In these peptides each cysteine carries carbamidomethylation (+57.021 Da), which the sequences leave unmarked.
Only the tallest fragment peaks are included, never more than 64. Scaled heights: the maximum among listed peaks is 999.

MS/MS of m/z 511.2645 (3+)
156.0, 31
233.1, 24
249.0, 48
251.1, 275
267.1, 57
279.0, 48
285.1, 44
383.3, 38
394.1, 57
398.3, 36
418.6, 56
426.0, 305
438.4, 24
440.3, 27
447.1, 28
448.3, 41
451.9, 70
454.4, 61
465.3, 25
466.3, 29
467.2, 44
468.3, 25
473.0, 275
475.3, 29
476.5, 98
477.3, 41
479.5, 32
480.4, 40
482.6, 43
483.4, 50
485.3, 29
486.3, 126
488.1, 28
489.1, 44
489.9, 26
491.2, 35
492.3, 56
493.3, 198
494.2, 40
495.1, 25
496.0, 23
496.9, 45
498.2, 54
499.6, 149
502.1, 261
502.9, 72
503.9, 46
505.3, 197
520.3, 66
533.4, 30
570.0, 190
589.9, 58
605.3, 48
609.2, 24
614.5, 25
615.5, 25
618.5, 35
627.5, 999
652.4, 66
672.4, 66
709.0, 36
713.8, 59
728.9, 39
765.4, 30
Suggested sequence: DYDVHHLHRGLLG
Certainty: near certain, 99%
Chemical formula: C68H102N22O19 | Theoretical neutral mass: 1530.7692 Da | Precursor mass error: +1.6 ppm | Bonds covered: 7 of 12 | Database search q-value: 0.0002 | Neutral mass: 1530.772 Da | Peptide ends: one end was not made by the enzyme
Fragment ions:
y6: 652.4
y7: 765.4
y10++: 570.0
y11++: 627.5
y12+++: 473.0
b2: 279.0
b3: 394.1
b4: 493.3
b12+++: 486.3
a2: 251.1
prec-H2O+++: 505.3
b4 13C: 494.2

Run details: Recorded for this sample: run type: standard; material: synthetic tryptic peptide pool. Instrument: Orbitrap Fusion ETD; fragmentation: CID. Expect fragment mass errors of up to 0.5 m/z. Source: synthetic peptides.